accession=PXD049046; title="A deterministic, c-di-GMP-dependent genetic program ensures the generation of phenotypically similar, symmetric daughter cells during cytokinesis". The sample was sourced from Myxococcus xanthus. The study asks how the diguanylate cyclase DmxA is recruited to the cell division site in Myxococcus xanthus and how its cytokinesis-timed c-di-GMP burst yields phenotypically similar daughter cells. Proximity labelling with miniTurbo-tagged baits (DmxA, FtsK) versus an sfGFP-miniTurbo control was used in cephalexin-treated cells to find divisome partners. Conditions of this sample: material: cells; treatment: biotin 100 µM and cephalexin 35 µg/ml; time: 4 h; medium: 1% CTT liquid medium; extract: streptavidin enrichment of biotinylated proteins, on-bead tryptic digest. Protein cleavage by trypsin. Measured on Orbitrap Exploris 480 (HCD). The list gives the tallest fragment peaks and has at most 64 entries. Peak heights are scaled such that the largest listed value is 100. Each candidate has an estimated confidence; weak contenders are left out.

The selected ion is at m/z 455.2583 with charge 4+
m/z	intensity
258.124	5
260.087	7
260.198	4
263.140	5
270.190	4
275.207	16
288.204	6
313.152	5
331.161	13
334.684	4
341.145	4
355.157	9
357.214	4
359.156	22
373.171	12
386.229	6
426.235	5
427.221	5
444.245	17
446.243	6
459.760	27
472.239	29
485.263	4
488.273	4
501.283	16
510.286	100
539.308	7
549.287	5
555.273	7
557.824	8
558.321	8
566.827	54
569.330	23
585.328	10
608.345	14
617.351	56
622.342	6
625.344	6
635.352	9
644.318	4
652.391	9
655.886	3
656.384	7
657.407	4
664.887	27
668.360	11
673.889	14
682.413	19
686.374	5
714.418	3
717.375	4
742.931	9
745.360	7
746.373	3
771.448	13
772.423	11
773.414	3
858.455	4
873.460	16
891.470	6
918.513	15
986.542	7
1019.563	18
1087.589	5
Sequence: LDSGVLTLTFNRPEKK [0.99]
PTMs: none
Share of listed intensity explained: 70%
Backbone bonds with an ion: 9 of 15
Neutral mass: 1817.004 Da
Residues whose order the peaks leave open: L1-G4, R12-E14
Explained peaks: 260.087 int. DSG; 275.207 y_2; 355.157 b_4-H2O; 357.214 int. SGVL; 359.156 int. DSGV; 373.171 b_4; 386.229 y_6^2; 444.245 a_5; 459.760 y_7^2; 472.239 b_5; 501.283 y_8-H2O^2; 510.286 y_8^2; 557.824 y_9-H2O^2; 558.321 y_9-NH3^2; 566.827 y_9^2; 585.328 b_6; 608.345 y_10-H2O^2; 617.351 y_10^2; 657.407 y_5; 664.887 y_11-H2O^2; 668.360 b_7-H2O; 673.889 y_11^2; 686.374 b_7; 714.418 y_12-H2O^2; 742.931 y_13-H2O^2; 771.448 y_6; 772.423 b_14^2; 918.513 y_7; 1019.563 y_8